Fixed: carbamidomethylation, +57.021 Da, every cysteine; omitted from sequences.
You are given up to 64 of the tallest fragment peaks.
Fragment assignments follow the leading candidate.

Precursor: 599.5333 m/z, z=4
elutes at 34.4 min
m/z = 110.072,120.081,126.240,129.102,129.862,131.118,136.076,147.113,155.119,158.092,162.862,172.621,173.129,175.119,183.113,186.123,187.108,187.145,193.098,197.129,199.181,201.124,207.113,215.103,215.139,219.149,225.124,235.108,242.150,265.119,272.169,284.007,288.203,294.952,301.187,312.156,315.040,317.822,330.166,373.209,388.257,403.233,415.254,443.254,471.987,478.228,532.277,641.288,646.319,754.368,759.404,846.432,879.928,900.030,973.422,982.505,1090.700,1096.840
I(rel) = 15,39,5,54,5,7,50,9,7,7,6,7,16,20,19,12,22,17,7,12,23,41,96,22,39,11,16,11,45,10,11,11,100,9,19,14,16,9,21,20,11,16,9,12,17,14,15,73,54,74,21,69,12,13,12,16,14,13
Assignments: imm(H) = 110.072, imm(Y) = 136.076, y1-NH3 = 158.092, y1 = 175.119, a2 = 193.098, y2 = 288.203, y3 = 403.233, y4 = 532.277, y5 = 646.319, y6 = 759.404, y7 = 846.432
Match: GYHQHAYDGKDYISLNEDLR with an M+1 precursor, probability 90%
Formula: C105H152N30O35; Bonds covered: 7 of 19; From protein: HLA class I histocompatibility antigen, alpha chain F (HLA-F, P30511); Protein's organism: Homo sapiens; Measured neutral mass: 2394.104 Da (M+1 peak)

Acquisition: The sample originates from Homo sapiens. Peptides were generated by digestion with trypsin. For these spectra the fragmentation method was HCD.